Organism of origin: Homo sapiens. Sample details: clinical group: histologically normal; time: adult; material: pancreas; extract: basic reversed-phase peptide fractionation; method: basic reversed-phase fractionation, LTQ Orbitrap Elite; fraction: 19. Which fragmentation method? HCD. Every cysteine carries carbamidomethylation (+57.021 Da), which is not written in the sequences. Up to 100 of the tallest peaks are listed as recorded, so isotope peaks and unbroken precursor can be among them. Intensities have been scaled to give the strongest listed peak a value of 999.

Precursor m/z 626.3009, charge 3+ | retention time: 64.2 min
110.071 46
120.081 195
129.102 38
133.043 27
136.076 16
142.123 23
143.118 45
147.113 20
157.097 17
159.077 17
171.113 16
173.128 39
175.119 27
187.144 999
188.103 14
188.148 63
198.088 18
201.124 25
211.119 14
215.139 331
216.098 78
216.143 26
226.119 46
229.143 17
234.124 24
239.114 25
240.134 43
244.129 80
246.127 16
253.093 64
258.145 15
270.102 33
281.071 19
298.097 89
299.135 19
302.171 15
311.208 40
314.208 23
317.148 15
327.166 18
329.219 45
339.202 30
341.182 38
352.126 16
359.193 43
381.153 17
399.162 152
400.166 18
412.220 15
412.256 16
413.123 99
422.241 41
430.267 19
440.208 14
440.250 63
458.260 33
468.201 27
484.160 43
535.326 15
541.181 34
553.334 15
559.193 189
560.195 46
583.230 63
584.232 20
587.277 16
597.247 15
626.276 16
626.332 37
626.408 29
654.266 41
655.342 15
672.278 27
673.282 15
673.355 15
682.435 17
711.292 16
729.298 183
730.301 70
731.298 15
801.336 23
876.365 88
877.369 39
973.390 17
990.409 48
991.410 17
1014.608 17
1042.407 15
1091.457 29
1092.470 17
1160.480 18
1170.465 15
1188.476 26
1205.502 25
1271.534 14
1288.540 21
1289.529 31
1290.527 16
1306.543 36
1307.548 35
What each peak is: y4 399.162, y5 +C 559.193, y6 +I 672.278, y7 +G 729.298, y8 +F 876.365, y9 +N 990.409, y10 +T 1091.457, y11 +N 1205.502, y12 +T 1306.543, b2 +TI 215.139, b3 +V 314.208, b5 +GS 458.260, y4-18 381.153, y5-18 541.181, y6-18 654.266, y7-18 711.292, y9-17 973.390, y11-17 1188.476, y12-18 1288.540, y12-17 1289.529, b5-18 440.250, b6-18 553.334, a2 187.144, a5 430.267, int. VG-28 129.102, int. GI-28 143.118, int. VG 157.097, int. GI 171.113, int. SI-28 173.128, int. TN-28 188.103, int. TN-18 198.088, int. SI 201.124, int. TN 216.098, int. VGS-18 226.119, int. GSI-18 240.134, int. VGS 244.129, int. HD 253.093, int. GSI 258.145, int. CH-28 270.102, int. CH 298.097, int. TNT-18 299.135, int. SIT 302.171, int. TNT 317.148, int. GSIT 359.193, int. CHD 413.123, int. GICH 468.201, int. CHDA 484.160, Imm-H 110.071, Imm-F 120.081, Imm-C(cam) 133.043, a2+i 188.148, b2+i 216.143, y4+i 400.166, y5+i 560.195, y6+i 673.282, y7+i 730.301, y7+2i 731.298, y8+i 877.369, y9+i 991.410, y12-17+i 1290.527, y12+i 1307.548
Top hit: TIVGSITNTNFGICHDAG, firm
Mods: only the fixed ones
Molecular formula: C79H125N23O28S
Theoretical neutral mass: 1875.8785 Da
Order taken from the database: T1-I2, G4-S5, H15-G18